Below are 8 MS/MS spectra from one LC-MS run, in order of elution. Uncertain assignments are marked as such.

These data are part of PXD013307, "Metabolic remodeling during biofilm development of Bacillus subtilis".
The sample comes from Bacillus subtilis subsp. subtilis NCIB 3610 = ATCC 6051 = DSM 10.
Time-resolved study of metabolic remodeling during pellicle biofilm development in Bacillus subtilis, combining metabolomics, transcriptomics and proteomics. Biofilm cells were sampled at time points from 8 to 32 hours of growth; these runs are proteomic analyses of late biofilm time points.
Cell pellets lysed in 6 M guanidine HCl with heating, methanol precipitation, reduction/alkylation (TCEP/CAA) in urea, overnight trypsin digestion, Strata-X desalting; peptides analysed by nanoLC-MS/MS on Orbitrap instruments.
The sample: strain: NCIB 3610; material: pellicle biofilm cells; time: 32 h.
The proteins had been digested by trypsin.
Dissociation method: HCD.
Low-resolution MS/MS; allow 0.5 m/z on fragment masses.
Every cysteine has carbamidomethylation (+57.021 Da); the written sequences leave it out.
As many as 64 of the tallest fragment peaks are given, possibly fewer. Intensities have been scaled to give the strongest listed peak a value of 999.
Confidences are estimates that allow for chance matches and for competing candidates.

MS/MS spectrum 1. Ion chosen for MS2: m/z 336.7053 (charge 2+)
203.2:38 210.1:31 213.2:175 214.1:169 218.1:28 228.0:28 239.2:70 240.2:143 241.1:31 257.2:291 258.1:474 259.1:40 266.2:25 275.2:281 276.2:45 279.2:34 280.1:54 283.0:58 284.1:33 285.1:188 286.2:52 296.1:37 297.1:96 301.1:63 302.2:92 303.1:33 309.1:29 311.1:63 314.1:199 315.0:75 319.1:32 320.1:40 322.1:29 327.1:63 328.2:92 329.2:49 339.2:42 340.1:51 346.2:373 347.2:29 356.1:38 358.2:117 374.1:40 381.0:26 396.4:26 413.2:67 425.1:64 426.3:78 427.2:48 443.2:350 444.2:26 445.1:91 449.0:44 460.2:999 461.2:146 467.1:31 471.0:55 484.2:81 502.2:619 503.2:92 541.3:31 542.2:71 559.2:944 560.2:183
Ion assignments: 213.2 b(2); 257.2 y(3)-H2O; 258.1 y(3)-NH3; 275.2 y(3); 327.1 b(3); 346.2 y(4); 460.2 y(5); 461.2 y(5) 13C; 559.2 y(6); 560.2 y(6) 13C
Possible peptides:
#1 LVNAAGK, 0.65
#2 something else, 0.35

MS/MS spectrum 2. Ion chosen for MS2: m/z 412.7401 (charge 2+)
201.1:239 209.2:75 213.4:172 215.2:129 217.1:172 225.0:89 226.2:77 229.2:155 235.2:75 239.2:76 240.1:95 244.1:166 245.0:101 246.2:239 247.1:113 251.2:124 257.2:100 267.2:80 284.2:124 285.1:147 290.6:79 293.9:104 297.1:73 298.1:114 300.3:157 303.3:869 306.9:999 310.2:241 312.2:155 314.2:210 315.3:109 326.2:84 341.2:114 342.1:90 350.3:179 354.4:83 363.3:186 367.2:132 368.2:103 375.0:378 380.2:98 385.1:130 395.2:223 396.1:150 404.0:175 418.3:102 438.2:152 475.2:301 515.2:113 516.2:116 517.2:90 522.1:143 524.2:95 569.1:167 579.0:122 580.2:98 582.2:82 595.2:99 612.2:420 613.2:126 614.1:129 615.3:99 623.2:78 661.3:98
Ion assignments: no ion series assigned
Possible peptides: no confident match

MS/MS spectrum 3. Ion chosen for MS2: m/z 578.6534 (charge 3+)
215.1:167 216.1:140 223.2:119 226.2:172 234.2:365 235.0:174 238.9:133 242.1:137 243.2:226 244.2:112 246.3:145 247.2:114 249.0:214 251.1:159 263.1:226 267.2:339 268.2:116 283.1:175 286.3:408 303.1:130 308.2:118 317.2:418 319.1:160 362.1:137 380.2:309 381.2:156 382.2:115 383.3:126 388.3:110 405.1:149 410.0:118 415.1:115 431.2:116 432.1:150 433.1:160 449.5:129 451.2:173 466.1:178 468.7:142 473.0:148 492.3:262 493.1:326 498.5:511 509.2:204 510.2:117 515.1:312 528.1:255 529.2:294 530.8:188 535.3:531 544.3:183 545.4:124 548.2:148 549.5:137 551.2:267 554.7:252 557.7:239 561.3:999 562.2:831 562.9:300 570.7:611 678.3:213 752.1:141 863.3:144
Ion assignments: 215.1 a(2); 362.1 b(3)-H2O; 380.2 b(3) or y(7)++; 431.2 y(4); 492.3 y(9)++; 493.1 b(4); 528.1 y(5)
Possible peptides:
#1 IEHIEEPKTEPGKVK, 0.90
Bonds covered: 4 of 14; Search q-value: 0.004; Protein: (R,R)-butanediol dehydrogenase (bdhA, O34788); Organism: Bacillus subtilis

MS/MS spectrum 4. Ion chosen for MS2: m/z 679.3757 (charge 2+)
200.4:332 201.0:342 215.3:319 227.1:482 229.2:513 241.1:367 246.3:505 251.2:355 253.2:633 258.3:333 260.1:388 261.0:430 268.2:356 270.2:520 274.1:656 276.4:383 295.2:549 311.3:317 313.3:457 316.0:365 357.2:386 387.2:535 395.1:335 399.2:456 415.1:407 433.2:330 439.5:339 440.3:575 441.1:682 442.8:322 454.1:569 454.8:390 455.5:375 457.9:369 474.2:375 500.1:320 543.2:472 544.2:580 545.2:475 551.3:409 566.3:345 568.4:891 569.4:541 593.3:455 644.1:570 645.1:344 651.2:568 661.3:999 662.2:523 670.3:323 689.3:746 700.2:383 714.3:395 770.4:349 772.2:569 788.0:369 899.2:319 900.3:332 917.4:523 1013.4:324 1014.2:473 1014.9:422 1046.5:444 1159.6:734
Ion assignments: no ion series assigned
Possible peptides: no confident match

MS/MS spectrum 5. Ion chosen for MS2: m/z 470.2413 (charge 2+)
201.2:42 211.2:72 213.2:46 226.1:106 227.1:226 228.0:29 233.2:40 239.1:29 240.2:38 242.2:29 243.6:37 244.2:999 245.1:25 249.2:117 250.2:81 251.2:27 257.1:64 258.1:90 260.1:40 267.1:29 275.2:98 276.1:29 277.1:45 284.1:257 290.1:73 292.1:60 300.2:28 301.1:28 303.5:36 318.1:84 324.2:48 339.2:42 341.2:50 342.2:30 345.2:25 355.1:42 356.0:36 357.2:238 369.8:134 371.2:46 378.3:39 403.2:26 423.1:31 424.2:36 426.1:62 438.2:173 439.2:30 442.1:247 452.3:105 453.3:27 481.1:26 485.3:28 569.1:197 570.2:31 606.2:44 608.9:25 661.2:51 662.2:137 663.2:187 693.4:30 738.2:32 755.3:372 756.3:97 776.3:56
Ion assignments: 257.1 y(2)-H2O; 258.1 y(2)-NH3; 275.2 y(2); 371.2 b(3); 438.2 y(3); 439.2 y(3) 13C; 569.1 y(4); 570.2 y(4) 13C; 755.3 y(5); 756.3 y(5) 13C; 776.3 b(6)-NH3
Possible peptides:
#1 ALWMYQK, 0.75
#2 something else, 0.25

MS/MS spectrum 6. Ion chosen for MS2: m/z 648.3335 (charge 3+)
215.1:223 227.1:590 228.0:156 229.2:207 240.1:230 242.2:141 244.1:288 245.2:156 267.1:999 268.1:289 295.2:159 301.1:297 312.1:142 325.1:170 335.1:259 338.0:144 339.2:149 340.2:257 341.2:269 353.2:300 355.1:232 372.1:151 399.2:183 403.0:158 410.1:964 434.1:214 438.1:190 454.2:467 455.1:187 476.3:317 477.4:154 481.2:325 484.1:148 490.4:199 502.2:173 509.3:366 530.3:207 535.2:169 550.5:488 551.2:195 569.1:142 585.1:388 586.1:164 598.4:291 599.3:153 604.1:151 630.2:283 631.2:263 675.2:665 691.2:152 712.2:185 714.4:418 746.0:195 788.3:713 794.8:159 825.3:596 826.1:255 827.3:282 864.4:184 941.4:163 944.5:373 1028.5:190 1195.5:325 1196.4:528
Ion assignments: 267.1 a(2); 312.1 y(2); 399.2 y(3); 502.2 b(9)++; 585.1 y(4); 586.1 y(4) 13C; 598.4 y(10)++; 712.2 y(12)++; 714.4 y(5); 825.3 y(14)++; 827.3 y(6); 1195.5 y(10)
Possible peptides:
#1 FFPELNPASIIEWSHR, 0.99
Bonds covered: 9 of 15; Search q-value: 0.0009; Protein: Heme A synthase (ctaA, P12946); Organism: Bacillus subtilis

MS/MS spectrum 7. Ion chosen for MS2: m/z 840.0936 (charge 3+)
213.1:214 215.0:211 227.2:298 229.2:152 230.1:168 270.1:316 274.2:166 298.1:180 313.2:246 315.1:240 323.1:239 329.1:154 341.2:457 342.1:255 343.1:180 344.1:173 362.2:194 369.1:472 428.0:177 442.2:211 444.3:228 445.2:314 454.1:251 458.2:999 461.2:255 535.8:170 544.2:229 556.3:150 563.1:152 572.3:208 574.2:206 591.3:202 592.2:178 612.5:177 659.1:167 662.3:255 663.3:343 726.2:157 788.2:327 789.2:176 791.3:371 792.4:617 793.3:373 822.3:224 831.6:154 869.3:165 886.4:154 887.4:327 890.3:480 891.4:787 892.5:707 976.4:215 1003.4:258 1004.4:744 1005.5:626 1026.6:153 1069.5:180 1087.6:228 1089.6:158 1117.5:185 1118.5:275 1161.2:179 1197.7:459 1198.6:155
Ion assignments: no ion series assigned
Possible peptides: unidentified

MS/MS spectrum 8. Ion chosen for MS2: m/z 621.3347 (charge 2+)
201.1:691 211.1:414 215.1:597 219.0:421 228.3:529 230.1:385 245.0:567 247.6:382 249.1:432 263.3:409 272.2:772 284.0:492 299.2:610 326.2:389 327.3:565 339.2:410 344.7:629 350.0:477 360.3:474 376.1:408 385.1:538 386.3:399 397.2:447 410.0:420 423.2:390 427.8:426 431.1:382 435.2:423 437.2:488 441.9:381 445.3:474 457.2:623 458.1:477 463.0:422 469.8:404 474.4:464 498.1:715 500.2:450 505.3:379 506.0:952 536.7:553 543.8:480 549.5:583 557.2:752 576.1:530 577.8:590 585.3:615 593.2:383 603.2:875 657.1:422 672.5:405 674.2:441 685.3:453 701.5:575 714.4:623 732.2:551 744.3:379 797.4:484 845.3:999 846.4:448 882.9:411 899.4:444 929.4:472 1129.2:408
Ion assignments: no ion series assigned
Possible peptides: no peptide assigned